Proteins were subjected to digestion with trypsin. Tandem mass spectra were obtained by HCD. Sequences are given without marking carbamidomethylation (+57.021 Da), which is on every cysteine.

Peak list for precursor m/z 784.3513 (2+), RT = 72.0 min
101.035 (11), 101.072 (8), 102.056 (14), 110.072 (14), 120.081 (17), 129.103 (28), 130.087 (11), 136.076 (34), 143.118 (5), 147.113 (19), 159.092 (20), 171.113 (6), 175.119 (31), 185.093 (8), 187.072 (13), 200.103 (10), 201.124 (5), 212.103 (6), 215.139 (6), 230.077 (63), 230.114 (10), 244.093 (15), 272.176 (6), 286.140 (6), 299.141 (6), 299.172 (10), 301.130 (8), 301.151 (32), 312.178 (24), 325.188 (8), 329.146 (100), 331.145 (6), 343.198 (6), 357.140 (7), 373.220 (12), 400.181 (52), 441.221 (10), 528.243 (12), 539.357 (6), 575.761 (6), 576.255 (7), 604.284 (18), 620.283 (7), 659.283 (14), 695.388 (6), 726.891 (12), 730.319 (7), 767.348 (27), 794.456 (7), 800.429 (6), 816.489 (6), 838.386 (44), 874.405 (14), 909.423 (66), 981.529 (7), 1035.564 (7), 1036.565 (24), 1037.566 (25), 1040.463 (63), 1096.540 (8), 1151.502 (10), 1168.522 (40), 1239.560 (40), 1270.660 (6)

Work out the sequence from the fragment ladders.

The precursor ion at m/z 784.3513 carries charge 2+, so its neutral mass is 1566.688 Da.

y ions in order from the C-terminus, measured from water plus a proton (19.018):
y1 175.119: +156.101 = R
y2 312.178: +137.059 = H
y3 441.221: +129.043 = E
y4 604.284: +163.063 = Y
y5 767.348: +163.064 = Y
y6 838.386: +71.038 = A
y7 909.423: +71.037 = A
y8 1040.463: +131.040 = M
y9 1168.522: +128.059 = Q
y10 1239.560: +71.038 = A
Intact peptide (MH+) less the final y ion: 328.14 = a gap (residues unknown)

The b series is read from the N-terminus and starts from a proton (1.007):
b1 101.035: +100.028 = G with the terminal +43.01
b2 230.077: +129.042 = E
b3 329.146: +99.069 = V
b4 400.181: +71.035 = A
b5 528.243: +128.062 = Q
b6 659.283: +131.040 = M
b7 730.319: +71.036 = A

The peptide in the match is [Carbamyl]-GEVAQMAAYYEHR, at 1566.689 Da by calculation.

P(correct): 99%
Explained peaks: 101.035 is b1 | 101.072 is immonium Q | 102.056 is immonium E | 110.072 is immonium H | 136.076 is immonium Y | 143.118 is internal VA-28 | 171.113 is internal VA | 175.119 is y1 | 200.103 is internal AQ | 230.077 is b2 | 299.172 is internal VAQ | 301.151 is a3 | 312.178 is y2 | 329.146 is b3 | 331.145 is internal AQM | 400.181 is b4 | 441.221 is y3 | 528.243 is b5 | 575.761 is y9-18(2+) | 576.255 is y9-17(2+) | 604.284 is y4 | 620.283 is y10(2+) | 659.283 is b6 | 730.319 is b7 | 767.348 is y5 | 838.386 is y6 | 909.423 is y7 | 1040.463 is y8 | 1151.502 is y9-17 | 1168.522 is y9 | 1239.560 is y10